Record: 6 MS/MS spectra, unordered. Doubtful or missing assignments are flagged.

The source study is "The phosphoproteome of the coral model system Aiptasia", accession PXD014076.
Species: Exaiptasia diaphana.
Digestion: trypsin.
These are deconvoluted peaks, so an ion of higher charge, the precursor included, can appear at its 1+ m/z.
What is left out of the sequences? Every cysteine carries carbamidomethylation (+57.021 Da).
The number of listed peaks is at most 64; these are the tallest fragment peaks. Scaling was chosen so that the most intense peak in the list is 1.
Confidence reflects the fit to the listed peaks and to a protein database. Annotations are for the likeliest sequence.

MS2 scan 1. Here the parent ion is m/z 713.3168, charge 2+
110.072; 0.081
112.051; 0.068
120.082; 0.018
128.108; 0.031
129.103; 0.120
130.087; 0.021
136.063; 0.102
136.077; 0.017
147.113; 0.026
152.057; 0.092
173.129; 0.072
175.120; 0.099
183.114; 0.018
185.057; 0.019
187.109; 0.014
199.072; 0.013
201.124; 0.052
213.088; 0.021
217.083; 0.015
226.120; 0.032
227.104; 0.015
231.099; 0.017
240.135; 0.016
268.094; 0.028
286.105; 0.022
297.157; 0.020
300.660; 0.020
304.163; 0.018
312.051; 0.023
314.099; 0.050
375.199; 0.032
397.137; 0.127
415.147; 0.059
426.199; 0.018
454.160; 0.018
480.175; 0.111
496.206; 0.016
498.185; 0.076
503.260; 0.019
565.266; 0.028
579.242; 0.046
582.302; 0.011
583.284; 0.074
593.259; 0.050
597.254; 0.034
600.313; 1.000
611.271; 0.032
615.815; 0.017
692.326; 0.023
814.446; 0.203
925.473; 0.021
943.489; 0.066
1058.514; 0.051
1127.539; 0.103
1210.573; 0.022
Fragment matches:
ion	m/z
y1	175.120
y2	304.163
y3	375.199
y4	503.260
y5	600.313
y7	814.446
y8	943.489
y9	1058.514
b2	201.124
y5-H2O	582.302
y5-NH3	583.284
y8-H2O	925.473
y10-H3PO4	1127.539
b2-H2O	183.114
a2	173.129
int. ET-H2O	213.088
int. PQ	226.120
int. ET	231.099
int. PQA	297.157
int. PQAE	426.199
Likeliest peptide: VTS[Phospho]DETIPQAER
ID confidence: 0.98
Matched intensity: 57%
Cleavages seen: 9 of 11
Protein: Calponin-homology (CH) domain-containing protein (A0A913XUK2)
Organism: Exaiptasia diaphana
Precursor neutral mass: 1424.619 Da

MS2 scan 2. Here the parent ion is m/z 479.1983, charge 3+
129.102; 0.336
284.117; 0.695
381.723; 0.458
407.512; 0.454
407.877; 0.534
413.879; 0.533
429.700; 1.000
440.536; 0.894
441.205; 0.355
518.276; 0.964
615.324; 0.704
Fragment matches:
ion	m/z
y4	518.276
y5	615.324
Likeliest peptide: KRSDS[Phospho]S[Phospho]PPM[Oxidation]VR
ID confidence: 0.30
Runners-up: KRS[Phospho]DSS[Phospho]PPM[Oxidation]VR (0.25)
Precursor neutral mass: 1434.573 Da

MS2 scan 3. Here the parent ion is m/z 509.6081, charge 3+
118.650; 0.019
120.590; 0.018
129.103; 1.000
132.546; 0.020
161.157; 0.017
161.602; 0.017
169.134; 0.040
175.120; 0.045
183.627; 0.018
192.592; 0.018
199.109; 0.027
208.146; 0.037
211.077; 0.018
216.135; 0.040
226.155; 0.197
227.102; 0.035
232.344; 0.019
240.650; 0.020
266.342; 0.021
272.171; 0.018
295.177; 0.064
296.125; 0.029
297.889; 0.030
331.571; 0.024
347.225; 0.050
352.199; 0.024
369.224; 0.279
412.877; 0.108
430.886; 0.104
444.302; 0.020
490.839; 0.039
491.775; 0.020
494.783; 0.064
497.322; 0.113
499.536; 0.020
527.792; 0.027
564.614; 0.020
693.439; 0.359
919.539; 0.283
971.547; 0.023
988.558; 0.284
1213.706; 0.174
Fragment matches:
ion	m/z
y1	175.120
y2	272.171
y3	369.224
y4	497.322
y6	693.439
y6²⁺	347.225
y8	919.539
b2	216.135
y3-NH3	352.199
y4-NH3²⁺	240.650
y9-H3PO4	988.558
y9-H3PO4²⁺	494.783
y11-H3PO4	1213.706
b2-NH3	199.109
b3-H2O	295.177
int. KP	226.155
int. PE	227.102
Likeliest peptide: SKPKS[Phospho]PEPVKPPR
ID confidence: 0.99
Matched intensity: 55%
Cleavages seen: 7 of 12
Precursor neutral mass: 1525.802 Da

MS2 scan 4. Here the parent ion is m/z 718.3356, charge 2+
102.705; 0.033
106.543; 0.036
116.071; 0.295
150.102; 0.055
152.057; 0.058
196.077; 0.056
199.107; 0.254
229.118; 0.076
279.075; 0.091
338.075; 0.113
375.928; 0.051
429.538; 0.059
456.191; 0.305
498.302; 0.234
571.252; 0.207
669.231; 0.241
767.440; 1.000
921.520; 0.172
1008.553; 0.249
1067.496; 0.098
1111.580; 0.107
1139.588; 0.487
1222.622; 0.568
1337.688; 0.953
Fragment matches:
ion	m/z
y1	116.071
y6	669.231
b2	229.118
b4	498.302
b7	767.440
b9	921.520
b10	1008.553
b11	1139.588
y2-H3PO4	199.107
y2-H2O	279.075
y6-H3PO4	571.252
b12-H3PO4	1222.622
Likeliest peptide: DILRPATPGSMT[Phospho]P
ID confidence: 0.99
Matched intensity: 67%
Cleavages seen: 7 of 12
Precursor neutral mass: 1434.657 Da

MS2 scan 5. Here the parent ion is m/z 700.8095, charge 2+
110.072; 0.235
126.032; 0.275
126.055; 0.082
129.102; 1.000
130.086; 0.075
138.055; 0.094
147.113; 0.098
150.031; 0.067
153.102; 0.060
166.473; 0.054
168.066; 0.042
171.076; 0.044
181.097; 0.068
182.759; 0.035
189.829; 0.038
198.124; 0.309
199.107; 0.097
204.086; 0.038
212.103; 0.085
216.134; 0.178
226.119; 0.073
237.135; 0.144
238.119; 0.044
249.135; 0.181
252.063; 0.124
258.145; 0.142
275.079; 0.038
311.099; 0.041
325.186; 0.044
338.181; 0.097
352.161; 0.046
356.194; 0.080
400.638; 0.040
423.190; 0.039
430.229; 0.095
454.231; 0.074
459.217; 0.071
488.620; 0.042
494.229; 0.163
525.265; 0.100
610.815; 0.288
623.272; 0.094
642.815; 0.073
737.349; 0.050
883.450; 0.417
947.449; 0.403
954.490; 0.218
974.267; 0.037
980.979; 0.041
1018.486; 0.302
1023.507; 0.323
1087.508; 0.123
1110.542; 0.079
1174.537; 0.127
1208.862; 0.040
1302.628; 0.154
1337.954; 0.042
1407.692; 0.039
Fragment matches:
ion	m/z
y1	147.113
y3	423.190
y4	494.229
y5	623.272
y8	947.449
y9	1018.486
b2	216.134
y1-H2O	129.102
y1-NH3	130.086
y2-H2O	258.145
y4-CH4SO	430.229
y8-CH4SO	883.450
y9-CH4SO	954.490
y10-H3PO4	1087.508
y11-H3PO4	1174.537
b2-H2O	198.124
b2-NH3	199.107
b4-H3PO4	356.194
int. PNL	325.186
int. PNLE	454.231
int. PNLEA	525.265
Likeliest peptide: KSS[Phospho]APNLEAM[Oxidation]EK
ID confidence: 0.98
Matched intensity: 56%
Cleavages seen: 7 of 11
Protein: Anion exchange protein (A0A913YWY7)
Organism: Exaiptasia diaphana
Precursor neutral mass: 1399.604 Da

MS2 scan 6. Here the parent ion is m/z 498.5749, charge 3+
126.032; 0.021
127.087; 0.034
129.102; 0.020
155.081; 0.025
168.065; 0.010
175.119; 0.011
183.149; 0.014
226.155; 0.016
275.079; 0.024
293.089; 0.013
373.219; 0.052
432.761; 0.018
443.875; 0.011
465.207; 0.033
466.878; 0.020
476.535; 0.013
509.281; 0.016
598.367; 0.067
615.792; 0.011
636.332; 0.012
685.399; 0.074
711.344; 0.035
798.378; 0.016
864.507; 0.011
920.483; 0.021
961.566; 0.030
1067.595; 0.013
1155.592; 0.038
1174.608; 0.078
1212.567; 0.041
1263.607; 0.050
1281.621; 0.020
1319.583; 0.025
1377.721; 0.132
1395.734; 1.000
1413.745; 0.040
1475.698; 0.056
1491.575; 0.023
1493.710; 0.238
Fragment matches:
ion	m/z
y1	175.119
y3	373.219
y5	598.367
y6	685.399
b5-H3PO4	509.281
b7-H3PO4	711.344
b8-H3PO4	798.378
parent	1493.710
Likeliest peptide: RS[Phospho]PSVSDSPKPTR
ID confidence: 0.55
Runners-up: RSPS[Phospho]VSDSPKPTR (0.20); RSPSVS[Phospho]DSPKPTR (0.10)
Precursor neutral mass: 1492.703 Da